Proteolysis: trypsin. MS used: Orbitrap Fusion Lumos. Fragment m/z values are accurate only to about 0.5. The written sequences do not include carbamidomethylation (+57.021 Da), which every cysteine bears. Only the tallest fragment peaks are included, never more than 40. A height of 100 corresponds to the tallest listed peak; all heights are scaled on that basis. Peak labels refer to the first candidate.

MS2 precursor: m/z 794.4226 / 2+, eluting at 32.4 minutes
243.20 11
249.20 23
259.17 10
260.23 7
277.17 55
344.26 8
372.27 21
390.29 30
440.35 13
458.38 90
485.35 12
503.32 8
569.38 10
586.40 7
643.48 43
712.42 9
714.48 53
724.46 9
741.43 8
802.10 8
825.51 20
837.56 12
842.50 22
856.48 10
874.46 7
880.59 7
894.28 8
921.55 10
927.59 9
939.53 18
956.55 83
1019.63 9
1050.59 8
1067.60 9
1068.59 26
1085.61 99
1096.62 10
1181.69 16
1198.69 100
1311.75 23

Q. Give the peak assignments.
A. 260.23 -> y2 +LK, 458.38 -> y4 +PT, 586.40 -> y5 +Q, 643.48 -> y6 +G, 714.48 -> y7 +A, 842.50 -> y8 +Q, 956.55 -> y9 +N, 1085.61 -> y10 +E, 1198.69 -> y11 +L, 1311.75 -> y12 +I, 277.17 -> b2 +EF, 390.29 -> b3 +I, 503.32 -> b4 +L, 874.46 -> b7 +ENQ, 243.20 -> y2-NH3, 344.26 -> y3-NH3, 440.35 -> y4-H2O, 569.38 -> y5-NH3, 825.51 -> y8-NH3, 939.53 -> y9-NH3, 1067.60 -> y10-H2O, 1068.59 -> y10-NH3, 1181.69 -> y11-NH3, 259.17 -> b2-H2O, 372.27 -> b3-H2O, 485.35 -> b4-H2O, 856.48 -> b7-H2O, 927.59 -> b8-H2O, 249.20 -> a2

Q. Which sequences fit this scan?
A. EFILENQAGQPTLK
Posterior probability: 99%

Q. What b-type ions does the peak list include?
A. b2, b3, b4 and b7.

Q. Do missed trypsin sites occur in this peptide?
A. None were missed.

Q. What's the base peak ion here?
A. Ion: y11. m/z: 1198.69. Corresponds to the last 11 residues (LENQAGQPTLK), charge 1+.